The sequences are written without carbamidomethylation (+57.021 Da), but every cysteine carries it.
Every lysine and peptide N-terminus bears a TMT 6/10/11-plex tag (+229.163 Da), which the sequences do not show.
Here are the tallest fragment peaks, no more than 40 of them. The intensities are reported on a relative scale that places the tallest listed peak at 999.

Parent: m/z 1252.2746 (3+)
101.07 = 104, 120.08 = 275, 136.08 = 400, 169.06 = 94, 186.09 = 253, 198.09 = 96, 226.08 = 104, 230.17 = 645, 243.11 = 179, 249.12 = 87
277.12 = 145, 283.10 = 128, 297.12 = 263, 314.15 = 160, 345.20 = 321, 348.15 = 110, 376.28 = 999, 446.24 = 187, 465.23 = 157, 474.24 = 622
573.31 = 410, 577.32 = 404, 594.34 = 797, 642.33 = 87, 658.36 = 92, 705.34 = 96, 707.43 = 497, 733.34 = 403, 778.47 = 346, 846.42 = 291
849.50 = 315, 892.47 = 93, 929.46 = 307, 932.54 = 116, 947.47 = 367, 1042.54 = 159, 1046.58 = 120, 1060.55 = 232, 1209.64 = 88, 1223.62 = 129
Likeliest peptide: DEVCLTLYGDGAANQGQIFEAYNM[Oxidation]AALW[Dioxidation]K
How sure: 0.40
Other candidates: none of these (0.60)
Peak labels: 101.07: imm. Q, 120.08: imm. F, 136.08: imm. Y, 186.09: int AN, 230.17: tag ion, 243.11: int NQ, 249.12: int FE-CO, 277.12: int FE, 314.15: int ANQ, 345.20: b1, 348.15: int FEA, 376.28: y1, 446.24: a2, 474.24: b2, 573.31: b3, 577.32: y2-NH3, 594.34: y2, 705.34: a4, 707.43: y3, 733.34: b4, 778.47: y4, 846.42: b5, 849.50: y5, 929.46: b6-H2O, 932.54: y6-CH4SO, 947.47: b6, 1042.54: b7-H2O, 1046.58: y7-CH4SO, 1060.55: b7, 1209.64: y8-CH4SO, 1223.62: b8

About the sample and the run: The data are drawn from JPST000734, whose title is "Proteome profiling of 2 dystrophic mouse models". Source species: Mus musculus. Experimental condition: strain: C57BL/6 background; material: tibialis anterior muscle; health: mixed: healthy and Duchenne muscular dystrophy models; time: 16 weeks of age; multiplexed genotypes: wild type, mdx, mdx52 (3 mice each); fraction: IEF fraction 08. Digest: trypsin. MS instrument: Q Exactive | fragmentation: HCD.